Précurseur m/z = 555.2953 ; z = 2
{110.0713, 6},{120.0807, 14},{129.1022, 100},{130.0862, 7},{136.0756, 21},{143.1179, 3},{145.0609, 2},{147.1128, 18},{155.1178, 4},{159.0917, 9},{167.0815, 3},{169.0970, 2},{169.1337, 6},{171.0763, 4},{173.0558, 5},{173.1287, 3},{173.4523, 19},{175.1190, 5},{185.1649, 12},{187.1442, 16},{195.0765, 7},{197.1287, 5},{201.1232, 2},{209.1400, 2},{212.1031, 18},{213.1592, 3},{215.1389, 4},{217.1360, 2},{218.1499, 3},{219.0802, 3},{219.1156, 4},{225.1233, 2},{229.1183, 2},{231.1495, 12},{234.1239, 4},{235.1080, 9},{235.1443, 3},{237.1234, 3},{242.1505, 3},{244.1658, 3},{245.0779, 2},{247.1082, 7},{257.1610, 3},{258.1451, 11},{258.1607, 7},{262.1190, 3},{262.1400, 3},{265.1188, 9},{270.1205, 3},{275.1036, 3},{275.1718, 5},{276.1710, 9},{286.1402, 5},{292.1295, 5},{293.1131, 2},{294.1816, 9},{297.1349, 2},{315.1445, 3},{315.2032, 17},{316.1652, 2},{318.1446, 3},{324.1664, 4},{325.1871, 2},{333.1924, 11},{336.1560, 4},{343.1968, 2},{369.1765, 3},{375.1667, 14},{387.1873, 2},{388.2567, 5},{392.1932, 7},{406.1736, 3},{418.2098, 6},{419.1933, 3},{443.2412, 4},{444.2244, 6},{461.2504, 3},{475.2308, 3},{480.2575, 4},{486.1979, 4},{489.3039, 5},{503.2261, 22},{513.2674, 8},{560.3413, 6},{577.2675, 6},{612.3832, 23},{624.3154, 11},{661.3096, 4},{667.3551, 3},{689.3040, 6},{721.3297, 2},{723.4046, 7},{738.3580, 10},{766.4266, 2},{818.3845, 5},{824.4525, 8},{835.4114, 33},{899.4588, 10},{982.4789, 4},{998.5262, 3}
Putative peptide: DGLTYATLQK
Conf.: firm
Modified residues: none
Theoretical neutral mass: 1108.5764 Da
Matched intensity: 29%
Bonds covered: 8 of 9
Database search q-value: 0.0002
Source protein: Pyridine nucleotide-disulfide oxidoreductase (cdr, D5REX5)
Protein positions: 629-638
Taxon: Fusobacterium nucleatum
Neutral mass: 1108.576 Da
Stretches of unproven order: D1-G2
Peak assignments:
129.1022 y1-H2O
130.0862 y1-NH3
136.0756 imm Y
145.0609 a2
147.1128 y1
173.0558 b2
257.1610 y2-H2O
258.1451 a3
275.1718 y2
286.1402 b3
369.1765 b4-H2O
387.1873 b4
388.2567 y3
489.3039 y4
560.3413 y5
723.4046 y6
824.4525 y7
Likely also present: KFPNYQWK (2+), giving b2 276.1710, y2 333.1924, y3 461.2504, y4 624.3154, y5 738.3580, y6 835.4114, y7 982.4789

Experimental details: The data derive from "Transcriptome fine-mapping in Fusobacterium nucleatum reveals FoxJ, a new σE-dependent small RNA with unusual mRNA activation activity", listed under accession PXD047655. The sample is from Fusobacterium nucleatum subsp. nucleatum ATCC 23726. The sample: strain: ATCC 23726; material: cells; genome: NZ_CP028109.1. Enzyme: trypsin. Peptides were fragmented with HCD and the spectra were recorded on Orbitrap Fusion.